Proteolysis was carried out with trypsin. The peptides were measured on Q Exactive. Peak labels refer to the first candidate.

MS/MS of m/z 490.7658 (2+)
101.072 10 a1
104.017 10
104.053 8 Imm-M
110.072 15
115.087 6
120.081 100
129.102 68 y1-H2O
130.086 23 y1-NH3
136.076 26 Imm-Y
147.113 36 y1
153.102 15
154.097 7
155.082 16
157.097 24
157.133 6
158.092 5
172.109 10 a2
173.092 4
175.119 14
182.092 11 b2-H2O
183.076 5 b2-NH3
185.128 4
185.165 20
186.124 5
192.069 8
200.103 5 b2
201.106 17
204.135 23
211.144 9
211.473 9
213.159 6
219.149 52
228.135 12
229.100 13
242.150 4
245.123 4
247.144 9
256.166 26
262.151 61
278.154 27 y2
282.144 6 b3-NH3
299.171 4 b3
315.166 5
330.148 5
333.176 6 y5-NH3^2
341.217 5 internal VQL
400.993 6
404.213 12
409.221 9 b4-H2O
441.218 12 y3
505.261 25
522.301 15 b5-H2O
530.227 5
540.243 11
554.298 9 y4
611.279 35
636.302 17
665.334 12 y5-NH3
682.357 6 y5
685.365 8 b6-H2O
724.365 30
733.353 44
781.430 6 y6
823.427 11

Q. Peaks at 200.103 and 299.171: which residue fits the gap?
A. Between the peaks lies a gap of 99.068, matching valine (V), for which the residue mass is 99.068.

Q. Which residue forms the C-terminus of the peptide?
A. It is lysine (K).

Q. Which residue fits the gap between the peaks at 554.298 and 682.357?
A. The step is 128.059; glutamine (Q) has residue mass 128.059 and matches it.

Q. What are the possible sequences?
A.
- QAVQLYMK (99%)

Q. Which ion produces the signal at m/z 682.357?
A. m/z 682.357 represents y5, namely the last 5 residues (QLYMK), charge 1+.

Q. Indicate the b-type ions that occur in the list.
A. b2 and b3.

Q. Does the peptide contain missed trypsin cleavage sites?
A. It has none.

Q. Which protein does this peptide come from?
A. Probable N-acetyl-LL-diaminopimelate aminotransferase (dapX, P16524), residues 72 to 79.